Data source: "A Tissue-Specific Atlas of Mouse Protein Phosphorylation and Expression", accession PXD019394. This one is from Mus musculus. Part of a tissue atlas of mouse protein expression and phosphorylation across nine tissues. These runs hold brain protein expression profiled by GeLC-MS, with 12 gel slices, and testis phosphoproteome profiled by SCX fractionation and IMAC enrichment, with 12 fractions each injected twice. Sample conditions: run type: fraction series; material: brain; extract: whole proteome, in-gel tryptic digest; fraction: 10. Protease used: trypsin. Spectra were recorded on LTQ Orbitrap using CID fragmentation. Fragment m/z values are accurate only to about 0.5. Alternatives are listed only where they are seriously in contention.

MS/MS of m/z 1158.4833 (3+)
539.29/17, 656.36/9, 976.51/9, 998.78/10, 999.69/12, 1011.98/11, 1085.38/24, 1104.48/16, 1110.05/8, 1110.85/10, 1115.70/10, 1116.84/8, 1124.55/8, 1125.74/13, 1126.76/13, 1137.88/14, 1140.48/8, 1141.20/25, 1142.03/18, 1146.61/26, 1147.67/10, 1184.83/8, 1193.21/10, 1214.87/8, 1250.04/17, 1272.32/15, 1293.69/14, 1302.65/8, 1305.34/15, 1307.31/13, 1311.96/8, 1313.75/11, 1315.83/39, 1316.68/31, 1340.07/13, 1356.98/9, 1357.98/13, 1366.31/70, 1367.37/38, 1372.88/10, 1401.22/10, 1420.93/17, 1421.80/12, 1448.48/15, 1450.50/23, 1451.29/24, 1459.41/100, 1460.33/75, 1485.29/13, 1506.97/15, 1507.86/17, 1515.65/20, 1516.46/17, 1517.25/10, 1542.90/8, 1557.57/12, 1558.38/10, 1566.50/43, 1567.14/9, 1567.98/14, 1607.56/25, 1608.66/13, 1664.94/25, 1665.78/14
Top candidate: none found